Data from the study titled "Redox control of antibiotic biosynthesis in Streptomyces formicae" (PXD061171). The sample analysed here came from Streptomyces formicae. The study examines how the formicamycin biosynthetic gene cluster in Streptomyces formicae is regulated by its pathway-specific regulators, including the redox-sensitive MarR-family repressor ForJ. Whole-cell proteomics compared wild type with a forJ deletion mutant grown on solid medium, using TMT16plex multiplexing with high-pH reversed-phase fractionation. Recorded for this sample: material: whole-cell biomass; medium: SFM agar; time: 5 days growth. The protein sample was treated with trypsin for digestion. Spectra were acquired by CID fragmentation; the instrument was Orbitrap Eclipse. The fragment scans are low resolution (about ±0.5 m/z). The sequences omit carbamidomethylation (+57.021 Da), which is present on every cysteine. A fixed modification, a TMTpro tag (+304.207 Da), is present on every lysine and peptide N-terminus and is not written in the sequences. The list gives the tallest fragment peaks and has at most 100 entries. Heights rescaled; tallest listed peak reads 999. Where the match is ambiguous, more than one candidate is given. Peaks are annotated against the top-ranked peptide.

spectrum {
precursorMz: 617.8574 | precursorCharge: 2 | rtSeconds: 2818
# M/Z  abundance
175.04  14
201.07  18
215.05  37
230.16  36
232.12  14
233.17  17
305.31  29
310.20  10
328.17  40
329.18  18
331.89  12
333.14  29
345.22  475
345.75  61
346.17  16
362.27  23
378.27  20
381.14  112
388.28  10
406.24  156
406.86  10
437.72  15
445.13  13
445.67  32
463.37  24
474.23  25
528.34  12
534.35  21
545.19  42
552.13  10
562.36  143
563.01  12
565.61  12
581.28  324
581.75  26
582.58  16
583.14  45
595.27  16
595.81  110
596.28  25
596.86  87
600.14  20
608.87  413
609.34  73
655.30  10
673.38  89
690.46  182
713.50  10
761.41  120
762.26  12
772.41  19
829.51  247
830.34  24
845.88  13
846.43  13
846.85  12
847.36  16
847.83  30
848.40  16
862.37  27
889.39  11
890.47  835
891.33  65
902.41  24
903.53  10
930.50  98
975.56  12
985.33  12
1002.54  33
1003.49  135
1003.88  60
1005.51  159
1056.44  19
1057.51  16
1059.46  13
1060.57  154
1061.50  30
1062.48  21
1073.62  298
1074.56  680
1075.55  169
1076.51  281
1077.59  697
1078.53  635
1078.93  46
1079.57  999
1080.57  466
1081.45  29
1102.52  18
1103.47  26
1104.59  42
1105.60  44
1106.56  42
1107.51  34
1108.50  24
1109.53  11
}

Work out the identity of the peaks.
345.22 [y3] | 474.23 [y4] | 673.38 [y6] | 829.51 [y8] | 406.24 [b1] | 463.37 [b2] | 562.36 [b3] | 690.46 [b4] | 761.41 [b5] | 890.47 [b6] | 1003.49 [b7] | 1060.57 [b8] | 215.05 [y2-NH3] | 378.27 [a1] | 534.35 [a3] | 608.87 [precursor-H2O++] | 762.26 [b5 isotope] | 830.34 [y8 isotope] | 891.33 [b6 isotope] | 1061.50 [b8 isotope]

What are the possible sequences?
TGVQAEIGR
Reliability: 0.99

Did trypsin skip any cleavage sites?
There are none.